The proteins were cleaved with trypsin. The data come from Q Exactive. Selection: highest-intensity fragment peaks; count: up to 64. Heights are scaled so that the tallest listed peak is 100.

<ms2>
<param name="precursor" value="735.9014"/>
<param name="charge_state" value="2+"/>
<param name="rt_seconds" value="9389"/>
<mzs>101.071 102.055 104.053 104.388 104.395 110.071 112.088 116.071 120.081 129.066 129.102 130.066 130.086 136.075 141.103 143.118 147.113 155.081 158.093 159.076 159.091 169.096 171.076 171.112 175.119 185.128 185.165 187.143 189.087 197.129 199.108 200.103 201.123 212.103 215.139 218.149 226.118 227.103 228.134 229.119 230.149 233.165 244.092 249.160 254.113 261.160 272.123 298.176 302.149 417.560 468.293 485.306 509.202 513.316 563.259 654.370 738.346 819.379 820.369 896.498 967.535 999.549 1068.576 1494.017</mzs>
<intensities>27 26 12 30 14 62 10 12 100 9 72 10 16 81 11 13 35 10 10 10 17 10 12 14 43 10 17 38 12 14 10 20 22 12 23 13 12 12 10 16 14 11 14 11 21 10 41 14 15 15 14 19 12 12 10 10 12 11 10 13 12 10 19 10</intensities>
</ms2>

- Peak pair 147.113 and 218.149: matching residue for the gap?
  It works out to 71.036, which fits alanine (A) (residue mass 71.037).

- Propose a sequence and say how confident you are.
  STTITAEIWHIAK
Estimated confidence: 99%
Next best: none close

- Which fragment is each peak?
  102.055: imm E
110.071: imm H
129.102: y(1)-H2O
130.086: y(1)-NH3
147.113: y(1)
159.091: imm W
171.076: b(2)-H2O
189.087: b(2)
201.123: y(2)-NH3
218.149: y(2)
272.123: b(3)-H2O
468.293: y(4)
654.370: y(5)
896.498: y(7)
967.535: y(8)
1068.576: y(9)

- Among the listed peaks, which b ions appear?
  b2.